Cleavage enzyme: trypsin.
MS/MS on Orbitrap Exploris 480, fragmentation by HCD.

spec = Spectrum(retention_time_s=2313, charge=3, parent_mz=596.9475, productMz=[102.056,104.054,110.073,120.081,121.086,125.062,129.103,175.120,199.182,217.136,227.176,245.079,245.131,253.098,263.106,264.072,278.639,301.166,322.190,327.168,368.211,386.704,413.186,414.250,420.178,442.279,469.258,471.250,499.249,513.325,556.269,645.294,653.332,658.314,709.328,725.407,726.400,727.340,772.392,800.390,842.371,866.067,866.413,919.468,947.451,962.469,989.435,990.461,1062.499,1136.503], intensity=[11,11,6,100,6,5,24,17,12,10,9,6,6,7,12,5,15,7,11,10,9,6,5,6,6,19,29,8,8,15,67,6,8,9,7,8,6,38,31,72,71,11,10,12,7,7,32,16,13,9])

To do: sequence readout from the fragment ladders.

At charge 3+, a precursor m/z of 596.9475 gives a neutral mass of 1787.821 Da.

y series, read from the C-terminus, beginning at water plus a proton (19.018):
y1 175.120: +156.102 = R
y2 322.190: +147.070 = F
y3 469.258: +147.068 = F
y5 727.340: +258.082 = a gap consistent with E + E
y6 842.371: +115.031 = D
y7 989.435: +147.064 = F
y8 1136.503: +147.068 = F
From the last y ion to the intact peptide (MH+): 652.32 = a gap, not read here

Series: b; read from: N-terminus; start: a proton (1.007):
b(n) 368.211: +367.204 = a gap, not read here
b(n) 499.249: +131.038 = M
b(n) 556.269: +57.020 = G
b(n) 653.332: +97.063 = P
b(n) 800.390: +147.058 = F
b(n) 947.451: +147.061 = F

These steps get as far as [367.204]MGPFFD[258.082]FFR, leaving the gaps open.

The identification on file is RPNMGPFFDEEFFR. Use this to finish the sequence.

367.204 = RPN (calculated 367.197)
258.082 = EE (calculated 258.085)
Total: 1787.809 Da calculated, 1787.821 Da from the precursor.

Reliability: near certain, 99%
Ion assignments: 120.08 -> imm(F), 800.39 -> b7, 842.37 -> y6, 556.27 -> b5, 727.34 -> y5, 989.44 -> y7, 772.39 -> a7, 469.26 -> y3, 175.12 -> y1, 278.64 -> b5++, 1062.50 -> b9, 263.11 -> FD internal, 919.47 -> a8, 104.05 -> imm(M), 102.06 -> imm(E), 322.19 -> y2, 327.17 -> b6++, 217.14 -> PF-CO internal, 1136.50 -> y8, 368.21 -> b3, 653.33 -> b6, 499.25 -> b4, 471.25 -> a4, 709.33 -> y5-H2O, 947.45 -> b8, 121.09 -> imm(F) 13C, 245.13 -> PF internal, 245.08 -> DE internal